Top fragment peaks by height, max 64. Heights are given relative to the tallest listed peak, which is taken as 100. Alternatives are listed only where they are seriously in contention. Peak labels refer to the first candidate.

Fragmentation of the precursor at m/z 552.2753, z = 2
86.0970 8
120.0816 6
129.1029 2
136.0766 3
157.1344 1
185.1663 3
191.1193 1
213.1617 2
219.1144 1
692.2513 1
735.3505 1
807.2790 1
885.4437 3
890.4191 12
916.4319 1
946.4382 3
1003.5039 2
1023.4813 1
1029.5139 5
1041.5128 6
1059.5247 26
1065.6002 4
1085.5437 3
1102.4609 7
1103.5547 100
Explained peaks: {"86.0970": "Imm-L/I", "120.0816": "Imm-F", "885.4437": "y7", "136.0766": "Imm-Y", "191.1193": "a2", "219.1144": "b2"}
Plausible peptides:
1) FAEDYIFKA (0.60)
Measured neutral mass: 1102.536 Da

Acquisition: The sample was prepared from Homo sapiens. The peptides were measured without protease digestion. The peptides were measured on Orbitrap Fusion.